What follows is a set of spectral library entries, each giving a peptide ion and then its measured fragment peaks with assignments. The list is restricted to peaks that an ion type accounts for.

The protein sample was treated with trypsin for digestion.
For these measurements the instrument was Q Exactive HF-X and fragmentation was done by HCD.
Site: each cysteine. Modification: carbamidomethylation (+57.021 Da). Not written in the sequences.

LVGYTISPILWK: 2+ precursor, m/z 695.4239
	129.104 <348> "y(1)-18"
	130.089 <92> "y(1)-17"
	136.078 <231> "immonium Y"
	147.115 <172> "y(1)"
	159.094 <637> "immonium W"
	185.167 <1000> "a(2)"
	213.163 <419> "b(2)"
	270.185 <258> "b(3)"
	322.144 <74> "int(GYT)"
	333.198 <129> "y(2)"
	446.280 <102> "y(3)"
	656.422 <220> "y(5)"
	743.454 <283> "y(6)"
	856.542 <150> "y(7)"
	957.592 <302> "y(8)"
	1177.677 <571> "y(10)"
Est. probability: 99%

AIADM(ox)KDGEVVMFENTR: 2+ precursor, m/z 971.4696
	120.083 <31> "immonium F"
	157.136 <107> "a(2)"
	175.121 <65> "y(1)"
	185.131 <115> "b(2)"
	256.168 <29> "b(3)"
	276.141 <48> "int(M(ox)K)"
	276.172 <30> "y(2)"
	334.111 <63> "int(ADM(ox))"
	371.197 <77> "b(4)"
	390.215 <114> "y(3)"
	454.236 <30> "b(5)-64"
	518.235 <59> "b(5)"
	519.259 <124> "y(4)"
	582.333 <37> "b(6)-64"
	646.331 <32> "b(6)"
	666.329 <186> "y(5)"
	697.357 <62> "b(7)-64"
	712.852 <62> "y(12)^2+"
	754.374 <128> "y(13)-64^2+"
	761.359 <85> "b(7)"
	786.376 <241> "y(13)^2+"
	797.371 <308> "y(6)"
	811.893 <51> "y(14)-64^2+"
	843.886 <99> "y(14)^2+"
	847.407 <104> "y(15)-64^2+"
	879.407 <224> "y(15)^2+"
	896.442 <249> "y(7)"
	939.470 <1000> "prec-64^2+"
	947.431 <52> "b(9)"
	962.471 <106> "prec-18^2+"
	982.497 <29> "b(10)-64"
	995.510 <175> "y(8)"
	1046.492 <41> "b(10)"
	1124.554 <50> "y(9)"
	1145.567 <50> "b(11)"
	1181.577 <245> "y(10)"
	1276.604 <29> "b(12)"
	1296.606 <315> "y(11)"
	1424.701 <115> "y(12)"
Est. probability: 99%